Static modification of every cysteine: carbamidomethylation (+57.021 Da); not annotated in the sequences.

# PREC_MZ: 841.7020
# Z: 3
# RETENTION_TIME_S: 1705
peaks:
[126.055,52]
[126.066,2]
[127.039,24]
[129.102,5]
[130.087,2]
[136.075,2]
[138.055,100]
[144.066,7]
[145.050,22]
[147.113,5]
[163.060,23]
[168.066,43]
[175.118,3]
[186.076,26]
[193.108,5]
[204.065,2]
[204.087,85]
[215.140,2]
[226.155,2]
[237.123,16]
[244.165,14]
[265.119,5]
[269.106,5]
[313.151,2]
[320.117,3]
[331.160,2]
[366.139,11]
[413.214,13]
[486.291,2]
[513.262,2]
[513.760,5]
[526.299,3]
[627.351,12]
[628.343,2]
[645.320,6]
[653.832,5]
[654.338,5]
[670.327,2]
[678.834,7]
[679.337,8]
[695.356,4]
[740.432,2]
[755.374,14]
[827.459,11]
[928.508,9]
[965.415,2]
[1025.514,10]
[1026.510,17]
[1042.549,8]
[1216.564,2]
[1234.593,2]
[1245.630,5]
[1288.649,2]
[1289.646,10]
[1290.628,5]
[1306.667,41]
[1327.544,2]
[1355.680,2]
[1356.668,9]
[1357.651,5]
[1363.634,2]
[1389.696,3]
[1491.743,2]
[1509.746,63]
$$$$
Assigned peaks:
147.11,y1 +K
413.21,y3 +HE
526.30,y4 +I
627.35,y5 +T
740.43,y6 +I
827.46,y7 +S
928.51,y8 +T
1042.55,y9 +N
265.12,b2 +TY
129.10,y1-18
130.09,y1-17
1025.51,y9-17
513.26,y9-17(2+)
237.12,a2
138.06,ox HexNAc fragment
144.07,ox HexNAc fragment
168.07,ox HexNAc-2H2O
186.08,ox HexNAc-H2O
204.09,ox HexNAc
366.14,ox HexHexNAc
653.83,Y0(2+)
755.37,Y1(2+)
1306.67,Y0
1509.75,Y1
215.14,int. IT
136.08,immonium Y
654.34,Y0(2+) iso1
Interpretation: TYN[Glycan:HexNAc2Hex5]TSITIHEK, 0.90
Modified residues: an N-glycan of composition HexNAc2Hex5 on N3
Elemental formula: C103H167N17O55
Protein: Mucin-2 (Fcgbpl1, E9PVG8)
Organism: Mus musculus
Precursor neutral mass: 2522.084 Da

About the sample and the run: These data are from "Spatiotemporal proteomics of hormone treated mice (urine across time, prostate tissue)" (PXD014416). The sample is from Mus musculus. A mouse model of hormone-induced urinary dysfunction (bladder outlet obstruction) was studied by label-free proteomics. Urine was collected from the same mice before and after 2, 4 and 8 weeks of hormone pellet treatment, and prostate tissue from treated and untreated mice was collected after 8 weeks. The sample: material: prostate; treatment: untreated; time: 8 weeks. The protease here was trypsin. Recorded with HCD fragmentation (instrument: Q Exactive).